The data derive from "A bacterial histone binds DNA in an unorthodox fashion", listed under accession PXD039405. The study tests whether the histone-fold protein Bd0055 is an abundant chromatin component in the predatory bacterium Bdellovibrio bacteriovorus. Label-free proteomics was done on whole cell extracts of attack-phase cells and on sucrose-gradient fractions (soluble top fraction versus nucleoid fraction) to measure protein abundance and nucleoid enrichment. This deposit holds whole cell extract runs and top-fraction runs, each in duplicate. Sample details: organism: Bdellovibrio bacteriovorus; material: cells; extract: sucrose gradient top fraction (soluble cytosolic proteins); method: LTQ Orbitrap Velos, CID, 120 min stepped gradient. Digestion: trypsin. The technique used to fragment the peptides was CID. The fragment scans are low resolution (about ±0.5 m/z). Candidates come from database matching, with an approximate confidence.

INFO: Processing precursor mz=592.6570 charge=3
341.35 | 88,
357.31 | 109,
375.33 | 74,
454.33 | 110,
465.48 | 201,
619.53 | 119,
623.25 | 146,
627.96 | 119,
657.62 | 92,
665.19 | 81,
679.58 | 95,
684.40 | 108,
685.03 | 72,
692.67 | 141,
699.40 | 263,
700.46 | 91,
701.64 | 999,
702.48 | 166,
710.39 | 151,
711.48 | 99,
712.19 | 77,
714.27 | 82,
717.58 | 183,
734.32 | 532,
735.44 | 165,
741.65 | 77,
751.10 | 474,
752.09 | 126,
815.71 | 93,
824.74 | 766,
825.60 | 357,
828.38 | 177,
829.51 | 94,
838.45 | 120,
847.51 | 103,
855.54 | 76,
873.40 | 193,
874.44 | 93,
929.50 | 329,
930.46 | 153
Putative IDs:
1) KFVPVYITENMIGHK [almost certain, 99%]
Theoretical neutral mass: 1774.9440 Da | Mass error: +2.9 ppm | Intensity explained: 63% | Bonds covered: 9 of 14 | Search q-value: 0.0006 | Protein: Small ribosomal subunit protein uS19 (rpsS, Q6MJ18) | Residues: 56-70 | Observed mass: 1774.949 Da
Peak annotations:
341.35 | 88 y3,
357.31 | 109 b3-H2O,
375.33 | 74 b3,
454.33 | 110 y4,
465.48 | 201 y8++,
619.53 | 119 none,
623.25 | 146 none,
627.96 | 119 none,
657.62 | 92 none,
665.19 | 81 none,
679.58 | 95 none,
684.40 | 108 none,
685.03 | 72 none,
692.67 | 141 none,
699.40 | 263 y6,
700.46 | 91 y6 13C,
701.64 | 999 y12++,
702.48 | 166 none,
710.39 | 151 none,
711.48 | 99 none,
712.19 | 77 none,
714.27 | 82 none,
717.58 | 183 none,
734.32 | 532 b6,
735.44 | 165 b6 13C,
741.65 | 77 none,
751.10 | 474 y13++,
752.09 | 126 none,
815.71 | 93 b14++ or y14-H2O++,
824.74 | 766 y14++,
825.60 | 357 none,
828.38 | 177 y7,
829.51 | 94 y7 13C,
838.45 | 120 none,
847.51 | 103 b7,
855.54 | 76 none,
873.40 | 193 none,
874.44 | 93 none,
929.50 | 329 y8,
930.46 | 153 y8 13C